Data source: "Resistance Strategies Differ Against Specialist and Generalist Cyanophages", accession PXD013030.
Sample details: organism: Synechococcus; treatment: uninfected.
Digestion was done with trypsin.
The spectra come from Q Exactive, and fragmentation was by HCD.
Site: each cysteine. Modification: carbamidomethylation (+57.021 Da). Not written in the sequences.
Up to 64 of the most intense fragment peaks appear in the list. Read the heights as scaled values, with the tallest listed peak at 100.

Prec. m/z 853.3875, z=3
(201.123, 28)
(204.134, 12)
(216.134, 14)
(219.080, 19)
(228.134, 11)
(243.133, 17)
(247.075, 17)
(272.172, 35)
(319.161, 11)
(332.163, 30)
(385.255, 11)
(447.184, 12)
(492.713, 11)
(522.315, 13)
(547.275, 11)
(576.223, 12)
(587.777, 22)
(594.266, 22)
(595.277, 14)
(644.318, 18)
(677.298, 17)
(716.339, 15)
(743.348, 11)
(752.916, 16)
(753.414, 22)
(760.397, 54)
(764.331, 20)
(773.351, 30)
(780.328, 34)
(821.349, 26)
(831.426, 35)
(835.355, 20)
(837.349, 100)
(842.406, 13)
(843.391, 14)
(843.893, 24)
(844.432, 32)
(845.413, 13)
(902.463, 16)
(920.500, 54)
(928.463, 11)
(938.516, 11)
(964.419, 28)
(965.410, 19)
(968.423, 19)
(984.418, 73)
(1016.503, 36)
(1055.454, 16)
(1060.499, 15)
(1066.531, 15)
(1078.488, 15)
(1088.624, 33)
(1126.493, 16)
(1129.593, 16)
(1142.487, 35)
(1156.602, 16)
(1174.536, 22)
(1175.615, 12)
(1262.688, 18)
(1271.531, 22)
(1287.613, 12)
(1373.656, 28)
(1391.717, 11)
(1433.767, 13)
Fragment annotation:
- 594.266: y5
- 780.328: y7
- 837.349: y8
- 984.418: y9
- 492.713: y9++
- 1055.454: y10
- 1142.487: y11
- 1271.531: y12
- 247.075: b2
- 447.184: b4
- 1060.499: b10
- 1174.536: b11
- 587.777: b11++
- 1287.613: b12
- 644.318: b12++
- 773.351: y8-CH4SO
- 1078.488: y11-CH4SO
- 842.406: b8-H2O
- 843.391: b8-NH3
- 743.348: b14-H2O++
- 1126.493: b22-H2O++
- 219.080: a2
- 332.163: a3
Possible sequences:
1. MDLSKPSTQ(deam)ANLESAFGGESM(ox)ANR (moderate, 75%)
2. MDLSKPSTQAN(deam)LESAFGGESM(ox)ANR (very weak, 5%)
The fragments leave the site open.
Observed mass: 2557.141 Da